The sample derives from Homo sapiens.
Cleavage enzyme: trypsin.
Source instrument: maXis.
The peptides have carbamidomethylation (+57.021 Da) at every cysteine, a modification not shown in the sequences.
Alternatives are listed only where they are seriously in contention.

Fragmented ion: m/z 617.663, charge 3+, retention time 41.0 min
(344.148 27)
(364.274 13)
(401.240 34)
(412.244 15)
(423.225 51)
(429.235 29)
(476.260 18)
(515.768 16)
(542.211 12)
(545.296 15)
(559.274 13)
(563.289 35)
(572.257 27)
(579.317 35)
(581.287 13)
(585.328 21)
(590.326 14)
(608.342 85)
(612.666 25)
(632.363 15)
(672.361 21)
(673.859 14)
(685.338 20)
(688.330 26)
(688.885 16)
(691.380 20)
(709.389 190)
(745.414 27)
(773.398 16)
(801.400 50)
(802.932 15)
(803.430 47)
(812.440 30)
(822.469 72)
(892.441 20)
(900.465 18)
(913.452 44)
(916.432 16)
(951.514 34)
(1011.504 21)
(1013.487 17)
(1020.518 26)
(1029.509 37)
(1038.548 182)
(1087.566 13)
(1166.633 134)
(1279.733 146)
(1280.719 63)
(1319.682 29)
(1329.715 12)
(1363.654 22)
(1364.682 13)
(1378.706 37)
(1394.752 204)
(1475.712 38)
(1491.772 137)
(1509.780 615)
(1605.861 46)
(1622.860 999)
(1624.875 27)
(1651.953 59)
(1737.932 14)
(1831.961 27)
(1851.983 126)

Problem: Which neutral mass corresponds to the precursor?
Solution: 1849.967 Da = 3 × (m/z − 1.00728).

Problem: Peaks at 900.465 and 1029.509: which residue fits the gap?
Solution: gap=129.044; residue=glutamate (E); residue mass=129.043

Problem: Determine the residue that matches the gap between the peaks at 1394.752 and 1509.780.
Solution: Taking the difference yields 115.028, in agreement with aspartate (D), residue mass 115.027.

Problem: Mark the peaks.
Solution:
- y(3) +FEK, 423.225
- y(5) +GK, 608.342
- y(6) +T, 709.389
- y(7) +L, 822.469
- y(8) +E, 951.514
- y(8)(2+), 476.260
- y(9) +S, 1038.548
- y(10) +K, 1166.633
- y(11) +L, 1279.733
- y(12) +D, 1394.752
- y(13) +D, 1509.780
- y(14) +L, 1622.860
- y(15)(3+) +L, 579.317
- b(5), 572.257
- b(6) +L, 685.338
- b(8) +KS, 900.465
- b(9) +E, 1029.509
- y(5)-H2O, 590.326
- y(6)-H2O, 691.380
- y(13)-H2O, 1491.772
- y(14)-H2O(2+), 802.932
- y(14)-NH3(2+), 803.430
- b(9)-H2O, 1011.504
- b(10)-NH3(2+), 563.289
- internal-LDD, 344.148

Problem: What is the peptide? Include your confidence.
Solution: DLLDDLKSELTGKFEK (99%)